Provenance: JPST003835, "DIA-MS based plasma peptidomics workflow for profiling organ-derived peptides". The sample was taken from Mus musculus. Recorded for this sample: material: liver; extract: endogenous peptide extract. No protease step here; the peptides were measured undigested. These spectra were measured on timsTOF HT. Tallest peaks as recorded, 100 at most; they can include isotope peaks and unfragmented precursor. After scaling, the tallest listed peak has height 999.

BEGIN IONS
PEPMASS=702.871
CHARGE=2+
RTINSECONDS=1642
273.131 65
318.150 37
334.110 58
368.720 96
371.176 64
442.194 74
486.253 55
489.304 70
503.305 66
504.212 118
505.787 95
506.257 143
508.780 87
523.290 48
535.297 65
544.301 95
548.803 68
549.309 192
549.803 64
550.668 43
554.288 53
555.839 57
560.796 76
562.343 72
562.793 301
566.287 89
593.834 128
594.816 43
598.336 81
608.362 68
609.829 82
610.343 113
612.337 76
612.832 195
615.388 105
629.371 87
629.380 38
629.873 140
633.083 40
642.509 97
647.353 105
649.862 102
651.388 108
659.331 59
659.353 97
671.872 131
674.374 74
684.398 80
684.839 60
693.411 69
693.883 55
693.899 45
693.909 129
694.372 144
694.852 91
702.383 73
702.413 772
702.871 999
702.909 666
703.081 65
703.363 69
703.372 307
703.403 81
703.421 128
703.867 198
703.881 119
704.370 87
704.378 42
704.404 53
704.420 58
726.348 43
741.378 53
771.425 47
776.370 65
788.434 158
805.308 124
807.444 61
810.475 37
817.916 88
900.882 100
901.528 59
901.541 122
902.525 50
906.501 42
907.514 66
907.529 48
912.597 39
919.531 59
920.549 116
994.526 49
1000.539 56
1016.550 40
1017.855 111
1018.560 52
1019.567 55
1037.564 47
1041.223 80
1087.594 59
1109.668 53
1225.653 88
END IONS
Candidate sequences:
  SMVADIHRTLVY, probability 99%
Calculated monoisotopic mass: 1403.7231 Da
Share of listed intensity explained: 26%
Backbone bonds with an ion: 10 of 11
Protein match: Fructose-1,6-bisphosphatase 1 (Fbp1, Q9QXD6)
Protein positions: 248-259
Organism: Mus musculus
Precursor neutral mass: 1403.727 Da
Stretches of unproven order: R8-T9
Ions assigned:
- y5, 651.388
- y6 +H, 788.434
- y7 +I, 901.528
- y8 +D, 1016.550
- y8^2+, 508.780
- y9 +A, 1087.594
- y9^2+, 544.301
- y10^2+ +V, 593.834
- y11^2+ +M, 659.353
- b3 +SMV, 318.150
- b5 +AD, 504.212
- b9^2+, 506.257
- b10^2+ +L, 562.793
- b11^2+ +V, 612.337
- y6-17, 771.425
- y9-18^2+, 535.297
- b4-18, 371.176
- b10-17^2+, 554.288
- prec^2+, 702.871
- y7 M+1, 902.525